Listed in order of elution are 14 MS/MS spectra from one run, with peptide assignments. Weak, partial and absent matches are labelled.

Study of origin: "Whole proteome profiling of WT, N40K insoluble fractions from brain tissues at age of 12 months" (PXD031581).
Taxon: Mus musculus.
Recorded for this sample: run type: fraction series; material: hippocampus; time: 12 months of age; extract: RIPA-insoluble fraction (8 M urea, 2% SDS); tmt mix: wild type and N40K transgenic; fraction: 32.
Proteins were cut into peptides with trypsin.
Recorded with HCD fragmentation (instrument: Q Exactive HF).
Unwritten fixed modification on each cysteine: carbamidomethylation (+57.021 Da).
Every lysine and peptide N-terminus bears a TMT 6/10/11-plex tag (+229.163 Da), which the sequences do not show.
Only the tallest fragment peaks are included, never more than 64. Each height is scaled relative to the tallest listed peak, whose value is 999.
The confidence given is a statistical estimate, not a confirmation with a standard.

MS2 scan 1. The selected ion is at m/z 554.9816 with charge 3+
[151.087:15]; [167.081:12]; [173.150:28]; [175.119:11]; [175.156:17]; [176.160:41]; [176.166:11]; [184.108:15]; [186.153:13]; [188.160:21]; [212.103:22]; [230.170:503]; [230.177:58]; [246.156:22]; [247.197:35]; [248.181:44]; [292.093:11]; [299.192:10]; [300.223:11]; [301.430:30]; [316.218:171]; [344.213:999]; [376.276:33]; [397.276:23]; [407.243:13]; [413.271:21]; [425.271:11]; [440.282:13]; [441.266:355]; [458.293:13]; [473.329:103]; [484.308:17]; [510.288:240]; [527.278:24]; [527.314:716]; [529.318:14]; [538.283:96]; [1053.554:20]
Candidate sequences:
- PRQETPDHPK, probability 40%
Peak identities: whole tag at 230.170, y1+ at 376.276, y2+ at 473.329, b7++ at 527.278, b7+ at 1053.554

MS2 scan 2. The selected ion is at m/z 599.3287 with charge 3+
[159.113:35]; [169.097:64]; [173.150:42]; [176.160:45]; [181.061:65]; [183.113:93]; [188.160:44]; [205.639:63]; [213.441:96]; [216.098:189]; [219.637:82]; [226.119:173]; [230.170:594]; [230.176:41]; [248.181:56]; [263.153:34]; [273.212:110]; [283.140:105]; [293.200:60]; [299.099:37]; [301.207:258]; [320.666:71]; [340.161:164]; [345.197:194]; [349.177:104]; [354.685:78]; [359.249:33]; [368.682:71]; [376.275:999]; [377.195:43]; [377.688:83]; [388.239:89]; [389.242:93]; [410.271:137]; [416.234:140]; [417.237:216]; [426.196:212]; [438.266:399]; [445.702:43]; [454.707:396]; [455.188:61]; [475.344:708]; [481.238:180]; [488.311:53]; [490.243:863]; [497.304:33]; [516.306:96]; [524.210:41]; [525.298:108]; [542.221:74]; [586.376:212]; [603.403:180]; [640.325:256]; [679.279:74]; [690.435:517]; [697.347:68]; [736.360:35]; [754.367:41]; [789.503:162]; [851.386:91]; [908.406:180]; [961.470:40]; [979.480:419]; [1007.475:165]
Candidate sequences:
- AHSDGGD(-h2o)GVVSQVK, probability 90%
Molecular formula: C71[13C]8H128N20[15N]2O25 | Error: +0.7 ppm | Cleavages seen: 13 of 13 | Order taken from the database: none
Peak identities: int SQ at 216.098, b2++ at 219.637, whole tag at 230.170, b3++ at 263.153, a1+ at 273.212, b1+ at 301.207, b4++ at 320.666, b5++ at 349.177, y1-NH3+ at 359.249, b6-H2O++ at 368.682, y1+ at 376.275, b6++ at 377.688, a2+ at 410.271, b7++ at 426.196, b2+ at 438.266, b8-H2O++ at 445.702, b8++ at 454.707, y2+ at 475.344, a3+ at 497.304, b3+ at 525.298, y3-NH3+ at 586.376, y3+ at 603.403, b4+ at 640.325, y4+ at 690.435, b5+ at 697.347, b6-H2O+ at 736.360, b6+ at 754.367, y5+ at 789.503, b7+ at 851.386, b8+ at 908.406, a9+ at 979.480, b9+ at 1007.475

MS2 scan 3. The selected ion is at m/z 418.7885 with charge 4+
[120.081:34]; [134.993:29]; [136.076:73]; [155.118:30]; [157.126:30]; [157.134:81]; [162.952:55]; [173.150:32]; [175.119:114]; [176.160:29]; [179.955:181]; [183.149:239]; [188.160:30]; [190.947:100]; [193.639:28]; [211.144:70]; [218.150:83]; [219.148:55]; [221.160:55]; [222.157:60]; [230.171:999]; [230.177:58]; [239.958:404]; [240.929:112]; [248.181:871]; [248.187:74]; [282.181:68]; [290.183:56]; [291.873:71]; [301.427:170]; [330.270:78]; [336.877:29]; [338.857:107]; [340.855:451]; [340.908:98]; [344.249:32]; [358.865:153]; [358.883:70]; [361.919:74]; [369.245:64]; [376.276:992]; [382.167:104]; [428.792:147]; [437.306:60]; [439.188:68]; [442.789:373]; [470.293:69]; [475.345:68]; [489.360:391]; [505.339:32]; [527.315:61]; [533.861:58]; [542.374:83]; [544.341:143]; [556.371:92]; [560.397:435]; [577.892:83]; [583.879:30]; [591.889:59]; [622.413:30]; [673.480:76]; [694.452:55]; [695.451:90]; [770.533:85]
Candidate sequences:
- RTGKPIAIK as its M+1 isotope, probability 99%
Molecular formula: C68[13C]12H142N17[15N]3O17 | Cleavages seen: 7 of 8 | Order taken from the database: T2-G3
Peak identities: b1++ at 193.639, whole tag at 230.171, int PIA at 282.181, y1+ at 376.276, b4-NH3++ at 442.789, b2-NH3+ at 470.293, y2+ at 489.360, b3-NH3+ at 527.315, b3+ at 544.341, b6++ at 556.371, y3+ at 560.397, b7++ at 591.889, y4+ at 673.480, y5+ at 770.533

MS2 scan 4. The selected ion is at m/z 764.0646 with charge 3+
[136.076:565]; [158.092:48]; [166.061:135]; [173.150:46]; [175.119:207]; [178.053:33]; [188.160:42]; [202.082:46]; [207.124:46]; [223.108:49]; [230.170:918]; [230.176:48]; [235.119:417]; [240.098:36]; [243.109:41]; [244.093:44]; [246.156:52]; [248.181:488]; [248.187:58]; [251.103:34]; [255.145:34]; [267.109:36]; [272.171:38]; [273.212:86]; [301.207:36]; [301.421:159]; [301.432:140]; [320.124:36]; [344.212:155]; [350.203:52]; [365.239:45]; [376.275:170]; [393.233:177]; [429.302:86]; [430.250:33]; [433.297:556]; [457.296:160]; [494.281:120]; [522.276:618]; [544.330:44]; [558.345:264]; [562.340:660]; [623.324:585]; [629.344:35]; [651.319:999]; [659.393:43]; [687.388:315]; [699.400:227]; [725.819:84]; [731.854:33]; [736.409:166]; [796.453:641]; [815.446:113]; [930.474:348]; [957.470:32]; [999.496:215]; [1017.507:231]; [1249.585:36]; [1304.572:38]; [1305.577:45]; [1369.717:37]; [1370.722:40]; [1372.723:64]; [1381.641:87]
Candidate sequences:
- NLTEQN(deam)SYSNIPHEGK, probability 98%
Molecular formula: C93[13C]8H158N24[15N]2O34 | Error: +3.4 ppm | Cleavages seen: 13 of 15 | Order taken from the database: Y8-N10
Peak identities: imm. Y at 136.076, int SN at 202.082, int PH-CO at 207.124, int SY-CO at 223.108, whole tag at 230.170, int PH at 235.119, int QN(deam) at 244.093, int SY at 251.103, int HE at 267.109, b1+ at 344.212, y4++ at 350.203, y1+ at 376.275, a2+ at 429.302, y2+ at 433.297, b2+ at 457.296, y3-H2O+ at 544.330, b3+ at 558.345, y3+ at 562.340, a4+ at 659.393, b4+ at 687.388, y4+ at 699.400, y5+ at 796.453, b5+ at 815.446, b6+ at 930.474, b7-H2O+ at 999.496, b7+ at 1017.507, b9-H2O+ at 1249.585, b10+ at 1381.641

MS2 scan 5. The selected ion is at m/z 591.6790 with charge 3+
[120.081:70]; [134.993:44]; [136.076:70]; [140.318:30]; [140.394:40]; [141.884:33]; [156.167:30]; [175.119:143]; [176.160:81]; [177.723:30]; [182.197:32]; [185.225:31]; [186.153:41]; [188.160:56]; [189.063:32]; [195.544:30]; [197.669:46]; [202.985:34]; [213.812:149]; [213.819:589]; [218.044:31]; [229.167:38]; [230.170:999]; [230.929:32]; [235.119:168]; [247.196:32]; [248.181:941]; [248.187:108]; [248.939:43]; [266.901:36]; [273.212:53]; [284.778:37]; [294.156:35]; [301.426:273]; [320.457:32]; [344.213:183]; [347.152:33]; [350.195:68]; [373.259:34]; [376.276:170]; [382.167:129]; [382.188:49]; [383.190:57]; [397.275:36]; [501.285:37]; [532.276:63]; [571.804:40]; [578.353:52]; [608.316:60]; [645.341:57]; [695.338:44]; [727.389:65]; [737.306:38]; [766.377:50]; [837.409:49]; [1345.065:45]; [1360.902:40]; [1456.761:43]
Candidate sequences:
- NMGYAAKAMK as its M+1 isotope, probability 90%
Molecular formula: C70[13C]12H137N16[15N]3O19S2 | Cleavages seen: 7 of 9 | Order taken from the database: M2-G3, A8-M9
Peak identities: imm. Y at 136.076, whole tag at 230.170, b1+ at 344.213, y1+ at 376.276, b3+ at 532.276, y3+ at 578.353, b4+ at 695.338, b5+ at 766.377, b6+ at 837.409

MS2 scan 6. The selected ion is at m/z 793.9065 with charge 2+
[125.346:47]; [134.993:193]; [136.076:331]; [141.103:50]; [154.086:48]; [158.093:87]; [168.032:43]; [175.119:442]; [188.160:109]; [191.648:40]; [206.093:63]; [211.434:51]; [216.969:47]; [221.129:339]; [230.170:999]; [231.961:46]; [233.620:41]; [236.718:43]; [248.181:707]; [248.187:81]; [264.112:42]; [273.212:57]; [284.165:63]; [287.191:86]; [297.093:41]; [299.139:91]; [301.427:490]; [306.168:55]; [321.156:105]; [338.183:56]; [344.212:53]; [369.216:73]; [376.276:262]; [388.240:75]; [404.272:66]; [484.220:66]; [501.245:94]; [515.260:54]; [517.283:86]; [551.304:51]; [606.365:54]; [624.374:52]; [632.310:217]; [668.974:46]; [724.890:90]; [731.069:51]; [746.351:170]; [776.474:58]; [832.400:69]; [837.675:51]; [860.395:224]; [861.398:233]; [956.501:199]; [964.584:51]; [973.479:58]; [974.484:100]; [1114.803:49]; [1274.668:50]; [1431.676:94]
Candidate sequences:
- GTQ(deam)DNNLLYYR, probability 99%
Molecular formula: C67[13C]4H108N17[15N]O23 | Error: +2.8 ppm | Cleavages seen: 10 of 10 | Order taken from the database: none
Peak identities: imm. Y at 136.076, y1-NH3+ at 158.093, y1+ at 175.119, whole tag at 230.170, b1+ at 287.191, y2-NH3+ at 321.156, y2+ at 338.183, b2+ at 388.240, y3-NH3+ at 484.220, y3+ at 501.245, b3+ at 517.283, b4+ at 632.310, b5+ at 746.351, a6+ at 832.400, b6+ at 860.395, b6+ 13C at 861.398, b7+ at 973.479

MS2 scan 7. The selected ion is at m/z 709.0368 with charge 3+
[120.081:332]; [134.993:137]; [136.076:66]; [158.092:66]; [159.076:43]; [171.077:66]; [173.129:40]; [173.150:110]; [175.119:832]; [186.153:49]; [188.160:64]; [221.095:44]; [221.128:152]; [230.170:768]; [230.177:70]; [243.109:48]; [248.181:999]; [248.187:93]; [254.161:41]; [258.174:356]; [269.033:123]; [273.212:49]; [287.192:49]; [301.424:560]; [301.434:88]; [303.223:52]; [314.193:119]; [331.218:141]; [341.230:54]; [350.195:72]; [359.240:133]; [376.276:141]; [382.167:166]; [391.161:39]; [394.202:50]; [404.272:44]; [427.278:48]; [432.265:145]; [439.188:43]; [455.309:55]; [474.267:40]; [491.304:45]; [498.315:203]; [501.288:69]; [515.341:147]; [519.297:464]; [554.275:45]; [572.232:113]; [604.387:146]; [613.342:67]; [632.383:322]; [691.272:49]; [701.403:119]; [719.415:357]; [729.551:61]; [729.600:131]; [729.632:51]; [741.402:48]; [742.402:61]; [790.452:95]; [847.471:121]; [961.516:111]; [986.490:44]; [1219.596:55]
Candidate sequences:
- TTSISAGNEEFQDAIRR as its M+1 isotope, probability 99%
Molecular formula: C86[13C]4H147N26[15N]O32 | Cleavages seen: 11 of 16 | Order taken from the database: F11-D13, A14-R16
Peak identities: imm. F at 120.081, y1-NH3+ at 158.092, int SA at 159.076, y1+ at 175.119, whole tag at 230.170, int AGN at 243.109, y4++ at 258.174, a1+ at 303.223, y2-NH3+ at 314.193, b1+ at 331.218, int AIR at 341.230, int FQD at 391.161, a2+ at 404.272, y3-NH3+ at 427.278, b2+ at 432.265, a3+ at 491.304, y4-NH3+ at 498.315, b3-H2O+ at 501.288, y4+ at 515.341, b3+ at 519.297, a4+ at 604.387, y5-NH3+ at 613.342, b4+ at 632.383, b5-H2O+ at 701.403, b5+ at 719.415, y6-NH3+ at 741.402, y6-NH3+ 13C at 742.402, b6+ at 790.452, b7+ at 847.471, b8+ at 961.516, b10+ at 1219.596

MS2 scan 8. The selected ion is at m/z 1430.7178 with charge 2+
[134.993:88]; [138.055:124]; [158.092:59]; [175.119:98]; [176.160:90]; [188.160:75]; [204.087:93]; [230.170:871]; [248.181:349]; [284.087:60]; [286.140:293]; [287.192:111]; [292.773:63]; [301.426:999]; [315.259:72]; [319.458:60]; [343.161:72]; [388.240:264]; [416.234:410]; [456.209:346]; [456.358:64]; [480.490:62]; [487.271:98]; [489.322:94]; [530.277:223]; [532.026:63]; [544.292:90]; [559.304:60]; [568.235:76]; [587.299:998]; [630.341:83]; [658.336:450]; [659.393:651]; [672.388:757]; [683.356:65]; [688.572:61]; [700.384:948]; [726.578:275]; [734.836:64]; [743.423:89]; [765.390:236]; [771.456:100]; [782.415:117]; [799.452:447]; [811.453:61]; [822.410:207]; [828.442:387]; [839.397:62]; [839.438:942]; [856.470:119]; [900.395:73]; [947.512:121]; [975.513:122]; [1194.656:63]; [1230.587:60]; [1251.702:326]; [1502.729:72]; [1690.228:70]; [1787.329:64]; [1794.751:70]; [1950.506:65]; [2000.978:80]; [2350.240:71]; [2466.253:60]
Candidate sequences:
- GENGIVGP(ox)TGSVGAAGPSGPNGPP(ox)GPVGSR, probability 15%
- GENGIVGPTGSVGAAGP(ox)SGPNGPP(ox)GPVGSR, probability 10%
- GENGIVGPTGSVGAAGPSGP(ox)NGPP(ox)GPVGSR, probability 10%
Peak identities (first sequence): y1-NH3+ at 158.092, y1+ at 175.119, whole tag at 230.170, b1+ at 287.192, a2+ at 388.240, b2+ at 416.234, b3+ at 530.277, a4+ at 559.304, b4+ at 587.299, a5+ at 672.388, b5-NH3+ at 683.356, b5+ at 700.384, y8-NH3+ at 765.390, a6+ at 771.456, y8+ at 782.415, b6+ at 799.452, y9-NH3+ at 822.410, y9+ at 839.438, b7+ at 856.470

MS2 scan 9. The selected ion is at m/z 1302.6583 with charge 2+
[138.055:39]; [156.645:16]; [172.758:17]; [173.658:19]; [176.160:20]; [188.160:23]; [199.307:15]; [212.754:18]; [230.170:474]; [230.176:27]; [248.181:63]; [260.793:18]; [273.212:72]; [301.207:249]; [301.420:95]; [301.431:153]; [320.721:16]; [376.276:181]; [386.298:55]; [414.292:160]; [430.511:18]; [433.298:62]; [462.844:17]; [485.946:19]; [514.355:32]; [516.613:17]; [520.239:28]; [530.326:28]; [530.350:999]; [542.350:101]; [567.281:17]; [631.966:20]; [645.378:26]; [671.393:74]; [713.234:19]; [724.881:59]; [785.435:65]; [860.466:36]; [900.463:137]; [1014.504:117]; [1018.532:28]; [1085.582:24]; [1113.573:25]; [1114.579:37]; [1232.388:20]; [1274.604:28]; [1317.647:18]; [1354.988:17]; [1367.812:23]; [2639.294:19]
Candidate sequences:
- ALQENDNVCAQLSAGGTDPGK as its M+1 isotope, probability 80%
- ALQENDNVCAQ(deam)LSAGGTDPGK, probability 20%
Peak identities (first sequence): whole tag at 230.170, a1+ at 273.212, b1+ at 301.207, y1+ at 376.276, a2+ at 386.298, b2+ at 414.292, y2+ at 433.298, a3+ at 514.355, y3+ at 530.350, b3+ at 542.350, y4+ at 645.378, b4+ at 671.393, b5+ at 785.435, y7+ at 860.466, b6+ at 900.463, b7+ at 1014.504, y9+ at 1018.532, a8+ at 1085.582, b8+ at 1113.573, b8+ 13C at 1114.579

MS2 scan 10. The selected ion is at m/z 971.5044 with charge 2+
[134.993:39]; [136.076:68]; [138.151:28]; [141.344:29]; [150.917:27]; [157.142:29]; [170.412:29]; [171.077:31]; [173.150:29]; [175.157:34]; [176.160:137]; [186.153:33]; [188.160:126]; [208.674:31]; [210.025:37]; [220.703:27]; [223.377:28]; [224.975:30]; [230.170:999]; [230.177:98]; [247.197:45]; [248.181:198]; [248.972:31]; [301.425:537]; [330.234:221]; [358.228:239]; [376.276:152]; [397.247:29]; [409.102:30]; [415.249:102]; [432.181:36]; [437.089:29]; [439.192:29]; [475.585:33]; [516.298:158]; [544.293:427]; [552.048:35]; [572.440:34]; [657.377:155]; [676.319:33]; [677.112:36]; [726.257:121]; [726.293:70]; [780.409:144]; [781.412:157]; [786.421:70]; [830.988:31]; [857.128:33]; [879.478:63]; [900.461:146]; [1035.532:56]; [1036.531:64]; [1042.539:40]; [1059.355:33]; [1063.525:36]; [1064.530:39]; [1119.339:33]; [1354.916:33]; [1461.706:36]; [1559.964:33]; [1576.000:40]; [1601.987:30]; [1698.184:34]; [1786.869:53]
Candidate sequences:
- QGELENYVSD(-h2o)GYK, probability 65%
- QGELENYVS(-h2o)DGYK, probability 20%
Peak identities (first sequence): imm. Y at 136.076, whole tag at 230.170, a1+ at 330.234, b1+ at 358.228, y1+ at 376.276, b2+ at 415.249, a3+ at 516.298, b3+ at 544.293, b4+ at 657.377, y5+ at 780.409, b5+ at 786.421, y6+ at 879.478, b6+ at 900.461, a7+ at 1035.532, a7+ 13C at 1036.531, y7+ at 1042.539, b7+ at 1063.525, b7+ 13C at 1064.530

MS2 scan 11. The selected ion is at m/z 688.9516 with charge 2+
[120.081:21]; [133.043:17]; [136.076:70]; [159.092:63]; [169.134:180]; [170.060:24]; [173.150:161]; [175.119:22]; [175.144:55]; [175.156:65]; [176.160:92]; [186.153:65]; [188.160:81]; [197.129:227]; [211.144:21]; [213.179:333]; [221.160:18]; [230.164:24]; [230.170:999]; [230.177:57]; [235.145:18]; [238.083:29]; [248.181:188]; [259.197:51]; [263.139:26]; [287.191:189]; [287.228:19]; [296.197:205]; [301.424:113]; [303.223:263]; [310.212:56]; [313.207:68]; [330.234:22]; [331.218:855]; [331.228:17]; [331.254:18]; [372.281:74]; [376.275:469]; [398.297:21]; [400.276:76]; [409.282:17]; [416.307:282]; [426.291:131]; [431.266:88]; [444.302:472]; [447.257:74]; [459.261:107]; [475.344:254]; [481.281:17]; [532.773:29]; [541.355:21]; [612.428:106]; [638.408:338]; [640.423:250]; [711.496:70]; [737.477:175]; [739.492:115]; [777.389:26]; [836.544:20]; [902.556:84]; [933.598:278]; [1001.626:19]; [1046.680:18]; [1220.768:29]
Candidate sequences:
- TLPVVYVK, probability 99%
Molecular formula: C61[13C]8H115N11[15N]2O15 | Error: +3.0 ppm | Cleavages seen: 7 of 7 | Peptide ends: one end was not made by the enzyme | Order taken from the database: none
Peak identities: imm. Y at 136.076, int PV-CO at 169.134, int PV at 197.129, int LP at 211.144, whole tag at 230.170, int VY-CO at 235.145, int VY at 263.139, int PVV at 296.197, a1+ at 303.223, int LPV at 310.212, b1+ at 331.218, y1+ at 376.275, int LPVV at 409.282, a2+ at 416.307, b2-H2O+ at 426.291, b2+ at 444.302, int PVVY at 459.261, y2+ at 475.344, b3+ at 541.355, a4+ at 612.428, y3+ at 638.408, b4+ at 640.423, a5+ at 711.496, y4+ at 737.477, b5+ at 739.492, y5+ at 836.544, b6+ at 902.556, y6+ at 933.598, b7+ at 1001.626, y7+ at 1046.680

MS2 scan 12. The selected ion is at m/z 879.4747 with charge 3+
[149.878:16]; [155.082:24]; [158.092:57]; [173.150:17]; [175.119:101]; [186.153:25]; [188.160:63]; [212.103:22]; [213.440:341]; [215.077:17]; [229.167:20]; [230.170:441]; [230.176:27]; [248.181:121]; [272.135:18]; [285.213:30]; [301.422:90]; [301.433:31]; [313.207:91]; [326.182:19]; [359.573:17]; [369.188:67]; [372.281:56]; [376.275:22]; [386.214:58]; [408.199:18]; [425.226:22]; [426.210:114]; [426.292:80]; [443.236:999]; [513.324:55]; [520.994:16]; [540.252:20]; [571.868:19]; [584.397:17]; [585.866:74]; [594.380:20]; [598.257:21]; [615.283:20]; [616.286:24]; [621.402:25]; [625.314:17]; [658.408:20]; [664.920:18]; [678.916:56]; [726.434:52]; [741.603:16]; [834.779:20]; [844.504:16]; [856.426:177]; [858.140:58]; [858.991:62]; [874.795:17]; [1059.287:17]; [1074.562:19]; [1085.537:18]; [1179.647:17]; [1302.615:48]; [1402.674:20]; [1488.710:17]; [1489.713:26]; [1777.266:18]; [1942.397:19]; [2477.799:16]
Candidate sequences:
- M(ox)LSVNKSVSMLDLQGDGPGGR as its M+1 isotope, probability 90%
Molecular formula: C105[13C]8H193N29[15N]2O36S2 | Cleavages seen: 7 of 20 | Order taken from the database: M1-K6, S7-V8, S9-D12, L13-Q14, G15-D16, P18-G20
Peak identities: int GP at 155.082, y1-NH3+ at 158.092, y1+ at 175.119, int GPG at 212.103, whole tag at 230.170, y3-NH3+ at 272.135, y4-NH3+ at 369.188, y4+ at 386.214, y5-NH3+ at 426.210, b2-CH4SO+ at 426.292, y5+ at 443.236, b3-CH4SO+ at 513.324, y6-H2O+ at 540.252, y7-NH3+ at 598.257, y7+ at 615.283, y7+ 13C at 616.286, int SVNK at 658.408, b5-CH4SO+ at 726.434, y9+ at 856.426, y13+ at 1302.615, y15+ at 1488.710, y15+ 13C at 1489.713

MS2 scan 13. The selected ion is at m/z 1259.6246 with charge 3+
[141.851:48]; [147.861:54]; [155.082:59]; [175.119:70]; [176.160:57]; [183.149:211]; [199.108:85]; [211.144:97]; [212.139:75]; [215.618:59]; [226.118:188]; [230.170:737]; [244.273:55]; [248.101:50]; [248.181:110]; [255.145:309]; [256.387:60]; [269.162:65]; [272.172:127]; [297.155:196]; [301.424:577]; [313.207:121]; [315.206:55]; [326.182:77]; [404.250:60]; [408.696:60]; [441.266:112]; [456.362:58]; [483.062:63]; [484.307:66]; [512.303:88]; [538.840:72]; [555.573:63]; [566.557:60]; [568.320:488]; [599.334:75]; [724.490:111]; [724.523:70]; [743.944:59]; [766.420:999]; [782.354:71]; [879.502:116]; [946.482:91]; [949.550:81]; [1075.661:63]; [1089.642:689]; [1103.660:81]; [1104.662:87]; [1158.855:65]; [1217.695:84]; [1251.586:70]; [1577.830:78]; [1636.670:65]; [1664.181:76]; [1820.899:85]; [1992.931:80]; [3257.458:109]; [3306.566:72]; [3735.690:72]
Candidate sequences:
- M(ox)QASKFPEEGGFGDEDETEQPLLPTPGAAPR as its M+1 isotope, probability 85%
Molecular formula: C159[13C]8H257N39[15N]2O56S | Cleavages seen: 8 of 30 | Order taken from the database: M1-D14, E15-E19, P21-L22, P24-T25, P26-A29
Peak identities: y1+ at 175.119, int PGA at 226.118, whole tag at 230.170, y2-NH3+ at 255.145, y2+ at 272.172, int PGAA at 297.155, y3-NH3+ at 326.182, b2-CH4SO+ at 441.266, b3-CH4SO+ at 512.303, y6+ at 568.320, b4-CH4SO+ at 599.334, y8+ at 766.420, y9+ at 879.502, y11+ at 1089.642, b6-CH4SO+ at 1103.660, b6-CH4SO+ 13C at 1104.662, y12+ at 1217.695, y17+ at 1820.899

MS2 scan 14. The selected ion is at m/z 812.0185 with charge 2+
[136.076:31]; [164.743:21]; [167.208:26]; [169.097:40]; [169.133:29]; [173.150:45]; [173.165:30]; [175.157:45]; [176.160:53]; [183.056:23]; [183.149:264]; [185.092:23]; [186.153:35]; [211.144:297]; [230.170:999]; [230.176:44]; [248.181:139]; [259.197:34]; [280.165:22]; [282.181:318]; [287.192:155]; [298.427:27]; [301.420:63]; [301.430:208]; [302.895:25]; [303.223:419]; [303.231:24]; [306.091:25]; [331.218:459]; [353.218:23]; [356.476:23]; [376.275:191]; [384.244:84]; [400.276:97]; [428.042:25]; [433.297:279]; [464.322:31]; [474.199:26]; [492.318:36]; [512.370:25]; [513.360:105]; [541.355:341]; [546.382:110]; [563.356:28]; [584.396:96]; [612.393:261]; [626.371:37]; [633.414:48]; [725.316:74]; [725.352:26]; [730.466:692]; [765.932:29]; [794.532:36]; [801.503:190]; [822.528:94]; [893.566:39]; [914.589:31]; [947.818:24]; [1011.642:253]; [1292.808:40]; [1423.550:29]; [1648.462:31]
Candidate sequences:
- TPLAPLAPSLGK, probability 99%
Molecular formula: C70[13C]8H133N15[15N]2O19 | Error: +3.2 ppm | Cleavages seen: 10 of 11 | Order taken from the database: P2-L3
Peak identities: int AP at 169.097, int PL-CO at 183.149, int PS at 185.092, int PL at 211.144, whole tag at 230.170, int PLA at 282.181, a1+ at 303.223, b1+ at 331.218, int APLA at 353.218, y1+ at 376.275, a2+ at 400.276, y2+ at 433.297, int PLAPL at 492.318, a3+ at 513.360, b3+ at 541.355, y3+ at 546.382, int PLAPLA at 563.356, a4+ at 584.396, b4+ at 612.393, y4+ at 633.414, y5+ at 730.466, a6+ at 794.532, y6+ at 801.503, b6+ at 822.528, b7+ at 893.566, y7+ at 914.589, y8+ at 1011.642, y11+ at 1292.808